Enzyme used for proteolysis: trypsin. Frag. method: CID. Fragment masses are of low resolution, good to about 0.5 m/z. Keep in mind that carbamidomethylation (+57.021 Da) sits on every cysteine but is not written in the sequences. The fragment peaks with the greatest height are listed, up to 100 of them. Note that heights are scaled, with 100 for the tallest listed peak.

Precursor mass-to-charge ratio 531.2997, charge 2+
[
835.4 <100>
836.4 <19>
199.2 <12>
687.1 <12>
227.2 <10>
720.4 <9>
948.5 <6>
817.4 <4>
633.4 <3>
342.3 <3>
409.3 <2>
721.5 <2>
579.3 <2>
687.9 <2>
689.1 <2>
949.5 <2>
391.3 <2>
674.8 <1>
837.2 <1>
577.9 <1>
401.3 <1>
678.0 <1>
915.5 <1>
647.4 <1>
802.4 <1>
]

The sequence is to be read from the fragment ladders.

Since the precursor at m/z 531.2997 has charge 2+, its neutral mass is 1060.585 Da.

y series, read from the C-terminus, starting from water plus a proton (19.018):
y ion 391.3: +372.3 = maybe W + W
y ion 633.4: +242.1 = maybe E + L/I, or K/Q + N; order not shown
y ion 720.4: +87.0 = S
y ion 835.4: +115.0 = D
y ion 948.5: +113.1 = L/I
Last y ion to whole peptide (MH+): 113.1 = L/I

b ions read from the N-terminal end; the starting point is a proton (1.007):
b2 227.2: +226.2 = maybe E + P, or L/I + L/I; order not shown
b3 342.3: +115.1 = D
b ion 802.4: +460.1 = a stretch that the mass alone does not identify
b ion 915.5: +113.1 = L/I
What is left from the last b ion to MH+ less water: 128.1 = K/Q

Given the precursor mass, the b ion at 802.4 and the y ion at 391.3 break bonds that are 131.1 apart: M

The steps fix LLDS[242.1]ML(K/Q), where a mass stands for residues that they leave open. Each L may be isoleucine.

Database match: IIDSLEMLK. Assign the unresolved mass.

Gap 242.1 -> LE (242.127)
The whole peptide comes to 1060.584 Da, against 1060.585 measured.

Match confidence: 0.99
Assigned peaks: a(2) = 199.2, b(2) = 227.2, b(3) = 342.3, y(3) = 391.3, y(7)-H2O^2 = 409.3, y(5) = 633.4, y(6) = 720.4, y(6) M+1 = 721.5, b(7) = 802.4, y(7)-H2O = 817.4, y(7) = 835.4, y(7) M+1 = 836.4, b(8) = 915.5, y(8) = 948.5, y(8) M+1 = 949.5